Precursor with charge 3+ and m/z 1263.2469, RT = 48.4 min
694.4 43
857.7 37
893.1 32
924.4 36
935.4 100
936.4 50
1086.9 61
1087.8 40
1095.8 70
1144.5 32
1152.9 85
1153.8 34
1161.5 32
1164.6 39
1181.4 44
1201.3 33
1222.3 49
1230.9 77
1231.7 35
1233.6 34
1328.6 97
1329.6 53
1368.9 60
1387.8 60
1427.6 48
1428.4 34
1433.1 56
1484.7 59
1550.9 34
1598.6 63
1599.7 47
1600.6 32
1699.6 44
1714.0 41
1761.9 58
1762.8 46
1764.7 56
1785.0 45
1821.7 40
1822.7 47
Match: RHPYFYAPELLYYANKYNGVFQEC(+57.02)C(+71.04)QAEDK 0.70; or none of these 0.30
Measured neutral mass: 3786.719 Da
Identified fragments: 924.4 y7, 1328.6 y10, 1427.6 y11, 1484.7 y12, 1598.6 y13, 1761.9 y14, 1201.3 y19++, 935.4 b7, 1161.5 b9, 1387.8 b11, 694.4 b11++, 1550.9 b12, 1714.0 b13, 857.7 b13++, 1785.0 b14, 893.1 b14++, 1095.8 b17++, 1152.9 b18++, 1230.9 b20++, 1433.1 b23++, 1821.7 b29++, 1181.4 y9 or b19++, 1699.6 b27++ or y27++, 936.4 b7 iso1, 1329.6 y10 iso1, 1428.4 y11 iso1, 1599.7 y13 iso1, 1762.8 y14 iso1

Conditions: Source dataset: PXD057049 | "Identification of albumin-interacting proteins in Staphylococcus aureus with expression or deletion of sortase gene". The sample was obtained from Staphylococcus aureus. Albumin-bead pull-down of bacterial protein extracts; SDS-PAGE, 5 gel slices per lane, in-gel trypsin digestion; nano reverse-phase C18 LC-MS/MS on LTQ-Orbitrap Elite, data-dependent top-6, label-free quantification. Conditions of this sample: genotype: srtA deletion; treatment: albumin bait; extract: albumin pull-down. The proteins had been digested by trypsin. Fragment spectra were generated by CID and measured on LTQ Orbitrap Elite. The fragment scans are low resolution (about ±0.5 m/z).